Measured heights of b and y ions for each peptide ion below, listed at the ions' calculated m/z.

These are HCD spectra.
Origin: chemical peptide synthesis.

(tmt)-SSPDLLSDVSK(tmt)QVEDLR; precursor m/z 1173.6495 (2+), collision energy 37
[288.203, 1000] y2,
[616.314, 550] b4,
[175.119, 260] y1,
[404.234, 260] b2,
[317.202, 230] b1,
[1044.541, 170] b8,
[1302.758, 140] y9,
[729.398, 120] b5,
[972.538, 110] b14^2+,
[1015.552, 80] y16^2+,
[403.230, 70] y3,
[842.482, 70] b6,
[865.996, 50] y13^2+,
[651.883, 40] y9^2+,
[759.400, 40] y6,
[972.036, 40] y15^2+,
[1116.657, 40] y7,
[1203.689, 40] y8,
[532.273, 30] y4,
[631.341, 30] y5,
[929.514, 30] b7,
[1086.594, 30] b16^2+,
[1143.609, 30] b9,
[1504.817, 30] y11,
[809.454, 20] y12^2+,
[1715.958, 20] b12

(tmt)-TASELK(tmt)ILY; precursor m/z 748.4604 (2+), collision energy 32
[657.924, 1000] b8^2+,
[601.381, 970] b7^2+,
[544.839, 740] b6^2+,
[618.330, 210] b4,
[731.414, 170] b5,
[331.218, 160] b1,
[1165.703, 160] y8,
[878.591, 120] y5,
[765.507, 110] y4,
[402.255, 100] b2,
[1094.666, 100] y7,
[489.287, 70] b3,
[1007.634, 50] y6,
[1088.672, 20] b6

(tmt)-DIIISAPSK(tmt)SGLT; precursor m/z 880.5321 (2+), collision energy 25
[821.003, 1000] b12^2+,
[918.546, 680] y7,
[571.365, 460] b3,
[1076.615, 440] y9,
[684.449, 420] b4,
[842.518, 400] b6,
[1189.699, 320] y10,
[458.281, 300] b2,
[771.481, 240] b5,
[735.950, 230] b10^2+,
[692.434, 200] b9^2+,
[345.197, 190] b1,
[1302.783, 190] y11,
[764.461, 180] b11^2+,
[989.583, 180] y8,
[1415.867, 110] y12

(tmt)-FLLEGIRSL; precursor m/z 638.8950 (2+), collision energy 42
[789.471, 1000] b5,
[377.239, 970] b1,
[490.323, 970] b2,
[545.341, 890] y5,
[603.407, 760] b3,
[732.449, 550] b4,
[787.467, 390] y7,
[900.551, 390] y8,
[529.832, 350] b7^2+,
[674.383, 260] y6,
[219.134, 210] y2,
[902.555, 180] b6,
[375.235, 160] y3,
[573.348, 130] b8^2+,
[132.102, 120] y1,
[488.319, 50] y4

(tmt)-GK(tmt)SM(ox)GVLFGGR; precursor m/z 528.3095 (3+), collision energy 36
[175.119, 1000] y1,
[705.404, 750] y7,
[517.807, 500] b6^2+,
[549.314, 500] y5,
[574.349, 500] b7^2+,
[366.244, 250] b3^2+,
[468.273, 250] b5^2+